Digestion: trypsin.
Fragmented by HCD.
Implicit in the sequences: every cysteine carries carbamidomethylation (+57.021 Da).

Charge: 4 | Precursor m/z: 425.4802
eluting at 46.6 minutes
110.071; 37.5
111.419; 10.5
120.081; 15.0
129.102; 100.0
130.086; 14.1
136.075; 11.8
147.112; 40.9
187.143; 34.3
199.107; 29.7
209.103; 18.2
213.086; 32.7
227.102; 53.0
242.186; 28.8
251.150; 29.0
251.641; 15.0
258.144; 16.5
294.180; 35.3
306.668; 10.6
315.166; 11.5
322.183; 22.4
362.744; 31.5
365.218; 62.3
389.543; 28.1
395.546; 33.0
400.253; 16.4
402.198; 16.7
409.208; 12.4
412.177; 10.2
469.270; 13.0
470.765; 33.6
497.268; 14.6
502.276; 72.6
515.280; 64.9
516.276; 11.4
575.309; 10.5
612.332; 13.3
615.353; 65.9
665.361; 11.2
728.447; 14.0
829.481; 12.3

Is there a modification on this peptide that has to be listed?
No, nothing to report.

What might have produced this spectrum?
* LKGTDPEETILHAFK [99%]

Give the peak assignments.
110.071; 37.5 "Imm-H"
111.419; 10.5 "?"
120.081; 15.0 "Imm-F"
129.102; 100.0 "y1-H2O"
130.086; 14.1 "y1-NH3"
136.075; 11.8 "?"
147.112; 40.9 "y1"
187.143; 34.3 "?"
199.107; 29.7 "int PE-CO"
209.103; 18.2 "int HA"
213.086; 32.7 "int DP"
227.102; 53.0 "int PE"
242.186; 28.8 "b2"
251.150; 29.0 "int LH"
251.641; 15.0 "y4++"
258.144; 16.5 "b5++"
294.180; 35.3 "y2"
306.668; 10.6 "b6++"
315.166; 11.5 "?"
322.183; 22.4 "?"
362.744; 31.5 "?"
365.218; 62.3 "y3"
389.543; 28.1 "?"
395.546; 33.0 "y10+++"
400.253; 16.4 "b4"
402.198; 16.7 "int KGTD"
409.208; 12.4 "?"
412.177; 10.2 "?"
469.270; 13.0 "?"
470.765; 33.6 "y8-H2O++"
497.268; 14.6 "b5-H2O"
502.276; 72.6 "y4"
515.280; 64.9 "b5"
516.276; 11.4 "?"
575.309; 10.5 "?"
612.332; 13.3 "b6"
615.353; 65.9 "y5"
665.361; 11.2 "?"
728.447; 14.0 "y6"
829.481; 12.3 "y7"

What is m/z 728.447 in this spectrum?
m/z 728.447 is labelled y6, which refers to the last 6 residues (ILHAFK), charge 1+.